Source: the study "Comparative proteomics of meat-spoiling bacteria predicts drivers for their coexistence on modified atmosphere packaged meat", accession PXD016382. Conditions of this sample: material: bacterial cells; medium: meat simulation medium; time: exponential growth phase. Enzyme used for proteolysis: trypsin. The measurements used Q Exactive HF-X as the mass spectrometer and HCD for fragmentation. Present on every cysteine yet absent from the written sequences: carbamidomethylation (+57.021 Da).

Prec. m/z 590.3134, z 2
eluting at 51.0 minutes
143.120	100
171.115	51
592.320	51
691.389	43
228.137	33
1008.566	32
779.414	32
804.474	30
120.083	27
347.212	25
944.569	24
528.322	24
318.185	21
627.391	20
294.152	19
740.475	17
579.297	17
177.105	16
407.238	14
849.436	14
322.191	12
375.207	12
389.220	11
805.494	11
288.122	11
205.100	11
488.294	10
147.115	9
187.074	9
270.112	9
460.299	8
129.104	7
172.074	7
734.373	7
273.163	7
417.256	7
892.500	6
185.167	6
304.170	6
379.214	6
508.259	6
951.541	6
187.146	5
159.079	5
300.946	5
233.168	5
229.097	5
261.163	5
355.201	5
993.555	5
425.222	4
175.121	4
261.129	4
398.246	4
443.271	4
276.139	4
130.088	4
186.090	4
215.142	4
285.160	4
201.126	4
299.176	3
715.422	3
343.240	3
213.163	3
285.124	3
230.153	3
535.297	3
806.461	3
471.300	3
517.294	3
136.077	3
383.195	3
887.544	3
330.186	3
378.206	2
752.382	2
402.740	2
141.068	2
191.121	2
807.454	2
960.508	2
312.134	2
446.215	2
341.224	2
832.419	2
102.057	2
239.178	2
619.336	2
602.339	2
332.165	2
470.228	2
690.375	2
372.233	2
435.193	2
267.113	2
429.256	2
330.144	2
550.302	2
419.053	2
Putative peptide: GETLSLAEFGR (90%)
PTMs: none
Molecular formula: C51H82N14O18
Precursor error: +16.2 ppm
Intensity explained: 15%
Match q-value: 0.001
Protein: Ribosomal RNA small subunit methyltransferase A (rsmA, A0AAW9JXE1)
Protein's organism: Carnobacterium maltaromaticum
Neutral mass: 1178.612 Da
Stretches of unproven order: G1-E2, S5-L6, F9-G10
Peaks accounted for: 175.121 = y1, 379.214 = y3, 508.259 = y4, 579.297 = y5, 779.414 = y7, 892.500 = y8, 993.555 = y9, 187.074 = b2, 288.122 = b3, 270.112 = b3-H2O, 383.195 = b4-H2O, 470.228 = b5-H2O, 159.079 = a2, 102.057 = imm. E, 120.083 = imm. F
Looks chimeric with: AVGFLVGQIM(ox)K, 2+, precursor 589.84. Ions: 147.115 = y1, 171.115 = b2, 228.137 = b3, 294.152 = y2, 375.207 = b4, 407.238 = y3, 488.294 = b5, 535.297 = y4, 592.320 = y5, 691.389 = y6, 804.474 = y7, 951.541 = y8, 1008.566 = y9